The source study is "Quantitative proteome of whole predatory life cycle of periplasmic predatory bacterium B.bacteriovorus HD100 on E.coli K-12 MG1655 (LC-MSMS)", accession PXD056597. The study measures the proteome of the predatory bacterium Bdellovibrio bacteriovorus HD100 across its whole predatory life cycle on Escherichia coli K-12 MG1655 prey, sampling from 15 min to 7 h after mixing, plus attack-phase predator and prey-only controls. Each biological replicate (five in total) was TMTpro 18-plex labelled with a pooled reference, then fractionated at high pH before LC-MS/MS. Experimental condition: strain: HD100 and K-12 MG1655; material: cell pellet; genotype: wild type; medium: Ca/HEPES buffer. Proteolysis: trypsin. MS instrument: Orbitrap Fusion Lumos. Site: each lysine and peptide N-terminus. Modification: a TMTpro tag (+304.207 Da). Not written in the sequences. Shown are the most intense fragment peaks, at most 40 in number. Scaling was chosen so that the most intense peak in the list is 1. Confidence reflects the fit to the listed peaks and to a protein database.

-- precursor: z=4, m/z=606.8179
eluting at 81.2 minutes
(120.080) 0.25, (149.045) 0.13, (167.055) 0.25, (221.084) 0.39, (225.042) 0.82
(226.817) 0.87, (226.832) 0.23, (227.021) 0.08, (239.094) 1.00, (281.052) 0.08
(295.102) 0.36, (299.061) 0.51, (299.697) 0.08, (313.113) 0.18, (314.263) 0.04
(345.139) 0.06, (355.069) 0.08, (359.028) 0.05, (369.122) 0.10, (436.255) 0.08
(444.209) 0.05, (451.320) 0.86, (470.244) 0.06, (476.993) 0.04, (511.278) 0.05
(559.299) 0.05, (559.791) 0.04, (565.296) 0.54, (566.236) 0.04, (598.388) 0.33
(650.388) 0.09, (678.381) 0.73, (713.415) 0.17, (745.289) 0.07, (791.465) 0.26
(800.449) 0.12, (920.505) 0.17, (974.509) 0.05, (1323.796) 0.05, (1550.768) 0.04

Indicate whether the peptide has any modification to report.
No, none to report.

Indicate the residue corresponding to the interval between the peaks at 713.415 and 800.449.
Taking the difference yields 87.034, in agreement with serine (S), residue mass 87.032.

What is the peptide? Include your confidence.
MEILETNIDSSSSDFK
Est. probability: 99%
Alternatives: n/a

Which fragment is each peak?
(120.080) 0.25 [imm F], (149.045) 0.13 [unknown], (167.055) 0.25 [unknown], (221.084) 0.39 [unknown], (225.042) 0.82 [unknown]
(226.817) 0.87 [unknown], (226.832) 0.23 [unknown], (227.021) 0.08 [unknown], (239.094) 1.00 [unknown], (281.052) 0.08 [unknown]
(295.102) 0.36 [unknown], (299.061) 0.51 [unknown], (299.697) 0.08 [y2++], (313.113) 0.18 [unknown], (314.263) 0.04 [unknown]
(345.139) 0.06 [ETN internal], (355.069) 0.08 [unknown], (359.028) 0.05 [unknown], (369.122) 0.10 [unknown], (436.255) 0.08 [b1]
(444.209) 0.05 [TNID internal], (451.320) 0.86 [y1], (470.244) 0.06 [unknown], (476.993) 0.04 [unknown], (511.278) 0.05 [unknown]
(559.299) 0.05 [unknown], (559.791) 0.04 [unknown], (565.296) 0.54 [b2], (566.236) 0.04 [unknown], (598.388) 0.33 [y2]
(650.388) 0.09 [a3], (678.381) 0.73 [b3], (713.415) 0.17 [y3], (745.289) 0.07 [unknown], (791.465) 0.26 [b4]
(800.449) 0.12 [y4], (920.505) 0.17 [b5], (974.509) 0.05 [y6], (1323.796) 0.05 [unknown], (1550.768) 0.04 [unknown]

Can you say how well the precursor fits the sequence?
The computed m/z is 606.8170; the error is therefore +1.6 ppm.

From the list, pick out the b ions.
b1, b2, b3, b4 and b5.